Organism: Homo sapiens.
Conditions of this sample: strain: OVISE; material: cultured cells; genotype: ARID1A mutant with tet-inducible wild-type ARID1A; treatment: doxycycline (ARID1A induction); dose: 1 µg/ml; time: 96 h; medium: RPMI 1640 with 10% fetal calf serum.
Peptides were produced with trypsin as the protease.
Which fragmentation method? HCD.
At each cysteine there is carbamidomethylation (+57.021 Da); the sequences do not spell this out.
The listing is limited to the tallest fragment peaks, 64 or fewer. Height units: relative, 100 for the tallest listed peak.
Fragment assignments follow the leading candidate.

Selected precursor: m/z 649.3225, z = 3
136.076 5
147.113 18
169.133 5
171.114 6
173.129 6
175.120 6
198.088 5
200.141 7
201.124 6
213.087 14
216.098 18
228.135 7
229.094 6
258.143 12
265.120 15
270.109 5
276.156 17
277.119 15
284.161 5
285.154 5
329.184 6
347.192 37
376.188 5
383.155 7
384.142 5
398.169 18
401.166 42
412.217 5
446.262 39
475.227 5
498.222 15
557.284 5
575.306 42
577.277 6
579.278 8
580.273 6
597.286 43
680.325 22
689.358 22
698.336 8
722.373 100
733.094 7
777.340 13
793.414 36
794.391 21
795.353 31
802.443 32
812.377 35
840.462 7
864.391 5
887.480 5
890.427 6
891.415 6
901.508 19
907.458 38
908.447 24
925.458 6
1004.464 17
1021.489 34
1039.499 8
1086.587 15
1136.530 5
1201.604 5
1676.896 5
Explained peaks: 147.113: y1, 171.114: b1, 173.129: internal-VT-CO, 198.088: internal-TN-H2O, 200.141: internal-NL-CO, 201.124: internal-VT, 213.087: internal-DP, 216.098: internal-TN, 228.135: internal-NL, 229.094: internal-NN, 258.143: a2, 276.156: y2, 277.119: internal-FE, 329.184: y3-H2O, 347.192: y3, 376.188: internal-FEV, 383.155: b3-H2O, 384.142: b3-NH3, 401.166: b3, 412.217: internal-PVTN, 446.262: y4, 498.222: b4, 557.284: y5-H2O, 575.306: y5, 577.277: b10²⁺, 579.278: b5-H2O, 597.286: b5, 680.325: b6-H2O, 698.336: b6, 722.373: y6, 793.414: y7, 795.353: b7-NH3, 812.377: b7, 890.427: y8-NH3, 891.415: b16-H2O²⁺, 907.458: y8, 908.447: b8-NH3, 925.458: b8, 1004.464: y9-NH3, 1021.489: y9, 1039.499: b9, 1136.530: b10-NH3
Call: [+42.0106]-KDDPVTNLNNAFEVAEK
Posterior probability: 99%
PTMs: acetylation on the N-terminus | Elemental formula: C84H132N22O31 | Precursor mass error: +1.4 ppm | Protein match: Alpha-actinin-4 (ACTN4, O43707) | Species: Homo sapiens | Order not fixed by the main ion series: none